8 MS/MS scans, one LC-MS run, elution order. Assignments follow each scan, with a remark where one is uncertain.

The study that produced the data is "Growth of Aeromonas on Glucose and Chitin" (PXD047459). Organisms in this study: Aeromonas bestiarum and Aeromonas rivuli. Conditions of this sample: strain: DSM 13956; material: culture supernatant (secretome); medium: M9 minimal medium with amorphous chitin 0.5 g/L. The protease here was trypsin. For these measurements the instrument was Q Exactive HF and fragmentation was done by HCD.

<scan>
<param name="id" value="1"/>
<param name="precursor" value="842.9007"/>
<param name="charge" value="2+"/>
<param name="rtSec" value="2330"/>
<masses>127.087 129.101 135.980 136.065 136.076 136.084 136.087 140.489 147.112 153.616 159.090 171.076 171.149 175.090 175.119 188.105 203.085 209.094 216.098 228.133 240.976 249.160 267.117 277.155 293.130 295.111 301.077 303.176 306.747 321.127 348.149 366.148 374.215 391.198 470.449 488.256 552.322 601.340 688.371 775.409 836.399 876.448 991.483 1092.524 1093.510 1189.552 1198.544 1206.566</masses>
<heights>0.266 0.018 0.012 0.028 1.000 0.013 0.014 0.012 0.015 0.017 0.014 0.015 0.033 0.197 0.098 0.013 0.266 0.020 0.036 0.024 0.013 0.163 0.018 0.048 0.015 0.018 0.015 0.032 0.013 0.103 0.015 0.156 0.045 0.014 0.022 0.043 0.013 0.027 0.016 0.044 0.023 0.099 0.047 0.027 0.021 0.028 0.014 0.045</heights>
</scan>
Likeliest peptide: AMYINTN(+0.98)TSSLNAQR
Confidence: confident
Precursor error: -1.1 ppm
Interpreted peaks: 175.119 (y1) | 303.176 (y2) | 374.215 (y3) | 488.256 (y4) | 601.340 (y5) | 688.371 (y6) | 775.409 (y7) | 876.448 (y8) | 991.483 (y9) | 1092.524 (y10) | 1206.566 (y11) | 203.085 (b2) | 366.148 (b3) | 1189.552 (y11-NH3) | 175.090 (a2) | 216.098 (internal-NT) | 228.133 (internal-IN) | 249.160 (internal-YI-CO) | 267.117 (internal-MY-CO) | 277.155 (internal-YI) | 295.111 (internal-MY) | 391.198 (internal-YIN) | 136.076 (Imm-Y)

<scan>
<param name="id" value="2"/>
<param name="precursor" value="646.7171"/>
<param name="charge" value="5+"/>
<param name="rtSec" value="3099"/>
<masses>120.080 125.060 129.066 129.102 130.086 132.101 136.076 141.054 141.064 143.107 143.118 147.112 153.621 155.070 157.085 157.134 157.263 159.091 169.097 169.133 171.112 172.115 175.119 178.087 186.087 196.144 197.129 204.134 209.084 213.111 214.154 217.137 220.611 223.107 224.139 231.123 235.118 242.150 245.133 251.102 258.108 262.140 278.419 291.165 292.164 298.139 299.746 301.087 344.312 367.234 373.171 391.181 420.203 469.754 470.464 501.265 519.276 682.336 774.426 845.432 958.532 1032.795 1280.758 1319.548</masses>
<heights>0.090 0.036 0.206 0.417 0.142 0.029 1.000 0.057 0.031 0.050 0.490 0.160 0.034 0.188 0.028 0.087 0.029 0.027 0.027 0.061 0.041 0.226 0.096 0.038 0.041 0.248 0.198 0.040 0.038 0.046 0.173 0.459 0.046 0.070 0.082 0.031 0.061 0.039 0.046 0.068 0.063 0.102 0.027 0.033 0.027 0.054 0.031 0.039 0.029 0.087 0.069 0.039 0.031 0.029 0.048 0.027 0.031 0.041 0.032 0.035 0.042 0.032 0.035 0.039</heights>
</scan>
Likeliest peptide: QIGIYSPHGQQYTPQDRDIVSYYKEDK via the M+1 peak
Confidence: possible
Interpreted peaks: 147.112 (y1) | 262.140 (y2) | 391.181 (y3) | 519.276 (y4) | 682.336 (y5) | 242.150 (b2) | 129.102 (y1-H2O) | 130.086 (y1-NH3) | 373.171 (y3-H2O) | 501.265 (y4-H2O) | 224.139 (b2-H2O) | 214.154 (a2) | 136.076 (Imm-Y)

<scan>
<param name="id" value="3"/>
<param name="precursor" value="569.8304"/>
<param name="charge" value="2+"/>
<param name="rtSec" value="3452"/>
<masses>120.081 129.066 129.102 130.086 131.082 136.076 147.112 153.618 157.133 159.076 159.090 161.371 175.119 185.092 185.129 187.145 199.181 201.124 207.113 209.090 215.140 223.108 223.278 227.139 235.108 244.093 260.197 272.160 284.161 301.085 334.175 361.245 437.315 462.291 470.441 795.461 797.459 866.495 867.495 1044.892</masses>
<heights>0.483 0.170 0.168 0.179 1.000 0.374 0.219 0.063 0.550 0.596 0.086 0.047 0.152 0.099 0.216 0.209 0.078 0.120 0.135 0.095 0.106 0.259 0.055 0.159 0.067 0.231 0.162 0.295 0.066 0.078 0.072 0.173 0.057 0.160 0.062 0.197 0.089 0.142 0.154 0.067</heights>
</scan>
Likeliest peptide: SAIASFVTTLK via the M+1 peak
Confidence: confident
Interpreted peaks: 147.112 (y1) | 260.197 (y2) | 361.245 (y3) | 462.291 (y4) | 795.461 (y7) | 866.495 (y8) | 159.076 (b2) | 272.160 (b3) | 129.102 (y1-H2O) | 130.086 (y1-NH3) | 131.082 (a2) | 157.133 (internal-AI-CO) | 185.129 (internal-AI) | 187.145 (internal-TL-CO) | 201.124 (internal-VT) | 207.113 (internal-SF-CO) | 215.140 (internal-TL) | 235.108 (internal-SF) | 334.175 (internal-SFV) | 120.081 (Imm-F) | 867.495 (y8 13C)

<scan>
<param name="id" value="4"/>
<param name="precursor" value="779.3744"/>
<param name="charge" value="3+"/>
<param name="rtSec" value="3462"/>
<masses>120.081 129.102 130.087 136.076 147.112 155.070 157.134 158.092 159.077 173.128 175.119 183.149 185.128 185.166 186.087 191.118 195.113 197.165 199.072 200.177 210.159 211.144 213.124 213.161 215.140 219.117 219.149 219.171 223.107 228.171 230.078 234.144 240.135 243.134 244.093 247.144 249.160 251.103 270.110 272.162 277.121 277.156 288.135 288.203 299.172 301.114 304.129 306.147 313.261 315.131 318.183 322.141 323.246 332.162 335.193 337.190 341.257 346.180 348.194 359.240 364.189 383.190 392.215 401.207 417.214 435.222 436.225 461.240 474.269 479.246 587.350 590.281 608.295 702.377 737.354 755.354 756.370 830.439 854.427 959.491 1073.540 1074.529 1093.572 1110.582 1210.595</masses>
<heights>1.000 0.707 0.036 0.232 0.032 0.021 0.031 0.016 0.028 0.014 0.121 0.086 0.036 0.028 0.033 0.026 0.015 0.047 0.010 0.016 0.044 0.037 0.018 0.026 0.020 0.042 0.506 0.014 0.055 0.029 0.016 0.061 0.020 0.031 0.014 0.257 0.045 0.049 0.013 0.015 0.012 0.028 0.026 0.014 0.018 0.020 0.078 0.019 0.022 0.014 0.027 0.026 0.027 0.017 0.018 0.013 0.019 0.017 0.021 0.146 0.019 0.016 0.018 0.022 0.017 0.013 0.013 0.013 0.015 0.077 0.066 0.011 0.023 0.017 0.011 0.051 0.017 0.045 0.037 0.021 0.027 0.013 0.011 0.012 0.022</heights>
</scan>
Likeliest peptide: VFASYLANDEDQKVFESGTSK via the M+1 peak
Confidence: confident
Interpreted peaks: 147.112 (y1) | 234.144 (y2) | 335.193 (y3) | 392.215 (y4) | 479.246 (y5) | 608.295 (y6) | 755.354 (y7) | 854.427 (y8) | 1110.582 (y10) | 247.144 (b2) | 318.183 (b3) | 129.102 (y1-H2O) | 130.087 (y1-NH3) | 461.240 (y5-H2O) | 590.281 (y6-H2O) | 737.354 (y7-H2O) | 1093.572 (y10-NH3) | 219.149 (a2) | 157.134 (internal-LA-CO) | 158.092 (internal-AN-CO) | 159.077 (internal-AS) | 185.128 (internal-LA) | 186.087 (internal-AN) | 200.177 (internal-KV-CO) | 223.107 (internal-SY-CO) | 228.171 (internal-KV) | 230.078 (internal-ND) | 244.093 (internal-DQ) | 249.160 (internal-YL-CO) | 251.103 (internal-SY) | 277.121 (internal-FE) | 277.156 (internal-YL) | 288.135 (internal-FAS-H2O) | 299.172 (internal-LAN) | 301.114 (internal-AND) | 304.129 (internal-ASY-H2O) | 306.147 (internal-FAS) | 322.141 (internal-ASY) | 346.180 (internal-SYL-H2O) | 348.194 (internal-YLA) | 364.189 (internal-SYL) | 435.222 (internal-ASYL) | 120.081 (Imm-F) | 136.076 (Imm-Y)

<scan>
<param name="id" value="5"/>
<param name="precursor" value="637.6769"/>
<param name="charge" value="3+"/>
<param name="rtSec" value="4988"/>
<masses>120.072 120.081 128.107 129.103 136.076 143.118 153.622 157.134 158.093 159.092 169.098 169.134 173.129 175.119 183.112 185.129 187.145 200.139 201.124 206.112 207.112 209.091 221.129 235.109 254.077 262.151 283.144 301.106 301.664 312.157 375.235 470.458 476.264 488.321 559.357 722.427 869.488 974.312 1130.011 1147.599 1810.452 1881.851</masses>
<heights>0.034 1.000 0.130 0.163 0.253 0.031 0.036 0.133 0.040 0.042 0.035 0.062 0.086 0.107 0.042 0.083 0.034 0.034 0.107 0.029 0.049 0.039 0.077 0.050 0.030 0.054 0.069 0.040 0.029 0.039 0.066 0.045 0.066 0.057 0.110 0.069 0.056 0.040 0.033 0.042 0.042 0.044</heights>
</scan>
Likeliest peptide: ALQDRNETLFYALLSR via the M+1 peak
Confidence: confident
Interpreted peaks: 175.119 (y1) | 262.151 (y2) | 375.235 (y3) | 488.321 (y4) | 559.357 (y5) | 722.427 (y6) | 869.488 (y7) | 185.129 (b2) | 158.093 (y1-NH3) | 157.134 (a2) | 173.129 (internal-LS-CO) | 183.112 (internal-LS-H2O) | 201.124 (internal-LS) | 207.112 (internal-YA-CO) | 235.109 (internal-YA) | 120.081 (Imm-F) | 136.076 (Imm-Y)

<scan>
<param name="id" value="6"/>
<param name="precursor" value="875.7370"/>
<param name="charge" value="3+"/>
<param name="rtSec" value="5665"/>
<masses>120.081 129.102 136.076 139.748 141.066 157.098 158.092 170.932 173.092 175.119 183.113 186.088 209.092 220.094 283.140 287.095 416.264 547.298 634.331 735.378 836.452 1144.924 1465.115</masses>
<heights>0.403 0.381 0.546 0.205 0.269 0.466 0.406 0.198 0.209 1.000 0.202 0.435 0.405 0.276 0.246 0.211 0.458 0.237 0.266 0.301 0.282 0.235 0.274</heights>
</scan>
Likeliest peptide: NANDGISVAQTAEGAM(+15.99)DEVTSMLQR via the M+1 peak
Confidence: probable
Interpreted peaks: 175.119 (y1) | 416.264 (y3) | 547.298 (y4) | 634.331 (y5) | 735.378 (y6) | 186.088 (b2) | 158.092 (a2)

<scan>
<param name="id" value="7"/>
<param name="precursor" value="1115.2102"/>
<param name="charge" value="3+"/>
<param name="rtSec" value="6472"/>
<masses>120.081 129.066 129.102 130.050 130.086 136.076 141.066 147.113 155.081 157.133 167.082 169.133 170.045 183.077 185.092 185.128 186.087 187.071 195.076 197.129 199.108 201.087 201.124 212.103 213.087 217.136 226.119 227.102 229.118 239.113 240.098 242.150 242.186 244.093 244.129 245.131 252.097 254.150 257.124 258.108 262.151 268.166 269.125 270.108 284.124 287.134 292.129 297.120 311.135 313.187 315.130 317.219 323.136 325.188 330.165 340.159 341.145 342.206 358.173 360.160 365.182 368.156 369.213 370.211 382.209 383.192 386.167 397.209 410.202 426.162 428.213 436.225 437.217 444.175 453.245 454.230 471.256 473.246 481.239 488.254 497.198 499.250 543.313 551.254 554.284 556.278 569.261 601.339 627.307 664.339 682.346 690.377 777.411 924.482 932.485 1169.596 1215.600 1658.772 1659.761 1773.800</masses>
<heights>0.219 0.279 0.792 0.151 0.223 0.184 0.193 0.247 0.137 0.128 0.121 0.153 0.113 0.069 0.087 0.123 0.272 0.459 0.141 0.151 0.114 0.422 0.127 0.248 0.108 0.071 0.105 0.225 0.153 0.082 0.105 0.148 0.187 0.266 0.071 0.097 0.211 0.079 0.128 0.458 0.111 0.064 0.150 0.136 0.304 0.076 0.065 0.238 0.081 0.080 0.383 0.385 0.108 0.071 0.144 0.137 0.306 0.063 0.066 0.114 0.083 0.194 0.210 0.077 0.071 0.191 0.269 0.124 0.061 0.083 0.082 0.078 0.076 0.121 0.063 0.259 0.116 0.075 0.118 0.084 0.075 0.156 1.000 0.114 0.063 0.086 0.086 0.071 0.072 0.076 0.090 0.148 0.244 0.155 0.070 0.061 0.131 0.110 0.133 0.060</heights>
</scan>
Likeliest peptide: AGGEALQQTLDLMLKDP(+15.99)SAGDYQFSFPEGLK via the M+1 peak
Confidence: possible
Alternatives: AGGEALQQTLDLM(+15.99)LKDPSAGDYQFSFPEGLK via the M+1 peak - possible
The peaks do not settle the modification site.
Interpreted peaks for the leading candidate: 147.113 (y1) | 317.219 (y3) | 543.313 (y5) | 690.377 (y6) | 777.411 (y7) | 924.482 (y8) | 1215.600 (y10) | 1658.772 (y15) | 1773.800 (y16) | 129.066 (b2) | 186.087 (b3) | 315.130 (b4) | 386.167 (b5) | 499.250 (b6) | 627.307 (b7) | 129.102 (y1-H2O) | 130.086 (y1-NH3) | 242.186 (y2-H2O) | 454.230 (y8-NH3++) | 297.120 (b4-H2O) | 368.156 (b5-H2O) | 481.239 (b6-H2O) | 287.134 (a4) | 358.173 (a5) | 471.256 (a6) | 240.098 (internal-GEA-H2O) | 244.093 (internal-GGE) | 258.108 (internal-GEA) | 284.124 (internal-PEG) | 313.187 (internal-ALQ) | 330.165 (internal-TLD) | 360.160 (internal-DLM) | 370.211 (internal-LQQ) | 397.209 (internal-PEGL) | 444.175 (internal-P(+15.99)SAGD) | 473.246 (internal-LDLM) | 488.254 (internal-MLKD) | 120.081 (Imm-F) | 136.076 (Imm-Y)

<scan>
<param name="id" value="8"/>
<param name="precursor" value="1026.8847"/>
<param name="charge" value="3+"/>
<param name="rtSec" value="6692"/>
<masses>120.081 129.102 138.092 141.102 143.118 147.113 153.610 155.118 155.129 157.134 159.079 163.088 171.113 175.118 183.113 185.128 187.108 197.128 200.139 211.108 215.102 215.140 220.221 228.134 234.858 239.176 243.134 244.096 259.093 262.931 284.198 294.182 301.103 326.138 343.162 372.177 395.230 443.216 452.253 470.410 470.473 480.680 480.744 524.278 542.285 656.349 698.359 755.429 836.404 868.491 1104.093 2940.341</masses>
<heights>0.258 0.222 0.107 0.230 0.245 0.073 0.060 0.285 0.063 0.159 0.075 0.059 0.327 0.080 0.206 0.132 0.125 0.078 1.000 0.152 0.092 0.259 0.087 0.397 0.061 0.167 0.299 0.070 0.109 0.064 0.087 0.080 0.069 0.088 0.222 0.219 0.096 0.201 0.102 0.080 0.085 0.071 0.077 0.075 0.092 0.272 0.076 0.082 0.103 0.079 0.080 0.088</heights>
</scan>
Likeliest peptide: VALEEIIN(+0.98)GITQSLKEGDAVQLVGFGTFK via the M+1 peak
Confidence: likely
Alternatives: VALEEIINGITQSLKEGDAVQ(+0.98)LVGFGTFK via the M+1 peak - unlikely
Interpreted peaks for the leading candidate: 147.113 (y1) | 294.182 (y2) | 395.230 (y3) | 452.253 (y4) | 656.349 (y6) | 868.491 (y8) | 171.113 (b2) | 284.198 (b3) | 542.285 (b5) | 129.102 (y1-H2O) | 524.278 (b5-H2O) | 143.118 (a2) | 343.162 (internal-GDAV) | 372.177 (internal-LEE) | 443.216 (internal-ALEE) | 120.081 (Imm-F)